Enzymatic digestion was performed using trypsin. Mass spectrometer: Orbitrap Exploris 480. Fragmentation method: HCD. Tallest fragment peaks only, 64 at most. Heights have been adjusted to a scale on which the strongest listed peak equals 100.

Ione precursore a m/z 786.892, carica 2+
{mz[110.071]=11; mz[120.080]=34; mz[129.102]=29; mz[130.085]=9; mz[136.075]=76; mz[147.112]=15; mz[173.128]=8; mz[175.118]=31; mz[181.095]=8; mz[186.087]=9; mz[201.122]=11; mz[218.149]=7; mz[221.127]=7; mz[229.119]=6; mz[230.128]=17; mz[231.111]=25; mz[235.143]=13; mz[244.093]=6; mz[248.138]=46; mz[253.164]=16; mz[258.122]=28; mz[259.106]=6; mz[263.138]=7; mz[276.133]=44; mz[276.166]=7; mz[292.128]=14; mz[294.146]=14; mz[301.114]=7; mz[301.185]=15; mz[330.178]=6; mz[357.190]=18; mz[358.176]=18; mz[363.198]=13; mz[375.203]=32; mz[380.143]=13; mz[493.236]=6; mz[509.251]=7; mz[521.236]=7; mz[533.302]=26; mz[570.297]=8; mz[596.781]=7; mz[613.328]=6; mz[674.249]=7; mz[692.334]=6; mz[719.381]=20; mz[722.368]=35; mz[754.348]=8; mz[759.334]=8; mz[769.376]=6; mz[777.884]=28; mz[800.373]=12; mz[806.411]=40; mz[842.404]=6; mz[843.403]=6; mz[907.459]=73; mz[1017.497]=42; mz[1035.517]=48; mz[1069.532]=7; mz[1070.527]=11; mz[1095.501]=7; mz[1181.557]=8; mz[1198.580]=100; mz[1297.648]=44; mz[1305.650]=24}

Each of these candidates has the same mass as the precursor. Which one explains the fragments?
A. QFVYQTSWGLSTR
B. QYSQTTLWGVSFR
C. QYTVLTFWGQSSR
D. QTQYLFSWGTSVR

Choice A (QFVYQTSWGLSTR).

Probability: 99%
Assigned peaks:
- imm F, 120.080
- imm Y, 136.075
- int. LS-CO, 173.128
- y1, 175.118
- int. LS, 201.122
- int. VY-CO, 235.143
- a2, 248.138
- b2-H2O, 258.122
- b2-NH3, 259.106
- int. VY, 263.138
- b2, 276.133
- y2, 276.166
- int. YQ, 292.128
- b3-H2O, 357.190
- b3-NH3, 358.176
- y3, 363.198
- b3, 375.203
- b4-NH3, 521.236
- y5, 533.302
- y6, 719.381
- precursor-H2O^2+, 777.884
- y7, 806.411
- y8, 907.459
- y9-H2O, 1017.497
- y9, 1035.517
- y10-NH3, 1181.557
- y10, 1198.580
- y11, 1297.648